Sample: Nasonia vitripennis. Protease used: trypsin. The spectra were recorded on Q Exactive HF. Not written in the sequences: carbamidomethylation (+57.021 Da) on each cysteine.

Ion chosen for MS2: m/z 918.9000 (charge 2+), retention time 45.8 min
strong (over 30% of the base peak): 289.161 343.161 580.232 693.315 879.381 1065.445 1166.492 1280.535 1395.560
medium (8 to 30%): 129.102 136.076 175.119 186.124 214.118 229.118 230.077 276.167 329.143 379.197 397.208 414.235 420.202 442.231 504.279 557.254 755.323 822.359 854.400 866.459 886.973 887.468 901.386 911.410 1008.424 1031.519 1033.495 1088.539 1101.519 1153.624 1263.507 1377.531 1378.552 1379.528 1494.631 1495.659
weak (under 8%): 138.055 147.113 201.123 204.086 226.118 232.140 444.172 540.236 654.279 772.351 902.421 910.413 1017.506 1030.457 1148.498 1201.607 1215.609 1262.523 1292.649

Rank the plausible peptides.
LDNVDNTGEGEICMGGR [firm, 99%]

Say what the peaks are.
175.119 → y1
186.124 → int NV-CO
201.123 → a2
214.118 → int NV
229.118 → b2
230.077 → int DN
232.140 → y2
289.161 → y3
329.143 → int DNV
343.161 → b3
414.235 → a4
420.202 → y4
442.231 → b4
444.172 → int DNVD
557.254 → b5
580.232 → y5
654.279 → b6-NH3
693.315 → y6
755.323 → b7-NH3
772.351 → b7
822.359 → y7
879.381 → y8
1008.424 → y9
1065.445 → y10
1166.492 → y11
1262.523 → y12-H2O
1263.507 → y12-NH3
1280.535 → y12
1395.560 → y13
1494.631 → y14